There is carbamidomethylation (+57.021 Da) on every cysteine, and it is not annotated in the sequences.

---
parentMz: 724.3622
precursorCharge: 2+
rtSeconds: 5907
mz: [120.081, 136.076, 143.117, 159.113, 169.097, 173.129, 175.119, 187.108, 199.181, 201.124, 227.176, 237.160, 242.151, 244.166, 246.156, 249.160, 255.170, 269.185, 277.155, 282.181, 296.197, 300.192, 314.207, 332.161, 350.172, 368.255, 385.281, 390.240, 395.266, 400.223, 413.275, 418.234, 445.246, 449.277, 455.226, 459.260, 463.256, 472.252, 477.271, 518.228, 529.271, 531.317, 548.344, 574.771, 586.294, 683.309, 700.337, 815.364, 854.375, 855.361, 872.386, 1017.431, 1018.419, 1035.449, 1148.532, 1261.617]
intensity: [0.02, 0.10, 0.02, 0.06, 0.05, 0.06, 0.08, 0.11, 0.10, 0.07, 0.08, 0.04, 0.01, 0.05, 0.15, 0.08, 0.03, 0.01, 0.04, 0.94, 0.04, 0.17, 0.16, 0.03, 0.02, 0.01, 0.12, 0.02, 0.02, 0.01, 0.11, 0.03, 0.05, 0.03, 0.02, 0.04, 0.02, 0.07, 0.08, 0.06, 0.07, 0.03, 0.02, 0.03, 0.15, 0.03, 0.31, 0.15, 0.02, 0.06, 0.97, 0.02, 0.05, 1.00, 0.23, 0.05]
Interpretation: VSLLYGDNGGPEAR
Confidence: confident, 99%
Molecular formula: C62H98N18O22
Error: -0.3 ppm
Share of listed intensity explained: 92%
Protein match: Cag pathogenicity island protein CagA (CagA, A0A097ZNM1)
Residues: 320-333
Species: Helicobacter pylori
Neutral mass: 1446.710 Da
Identified fragments: immonium Y 136.076, a2 159.113, b2-18 169.097, int SL-28 173.129, y1 175.119, b2 187.108, int LL-28 199.181, int SL 201.124, int LL 227.176, y2 246.156, int LY-28 249.160, int LY 277.155, b3-18 282.181, int SLL-18 296.197, b3 300.192, int SLL 314.207, a4 385.281, int LLY 390.240, b4-18 395.266, b4 413.275, y4-17 455.226, y4 472.252, int SLLY 477.271, y10^2+ 518.228, y5 529.271, y11^2+ 574.771, y6 586.294, y7-17 683.309, y7 700.337, y8 815.364, y9-18 854.375, y9-17 855.361, y9 872.386, y10-18 1017.431, y10-17 1018.419, y10 1035.449, y11 1148.532, y12 1261.617

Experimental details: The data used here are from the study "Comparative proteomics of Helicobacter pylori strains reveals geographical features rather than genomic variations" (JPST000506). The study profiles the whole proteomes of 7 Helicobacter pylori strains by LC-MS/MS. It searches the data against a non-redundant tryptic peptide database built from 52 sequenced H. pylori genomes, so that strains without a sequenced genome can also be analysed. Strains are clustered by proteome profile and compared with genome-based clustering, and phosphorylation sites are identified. Recorded for this sample: organism: Helicobacter pylori. The protease here was trypsin.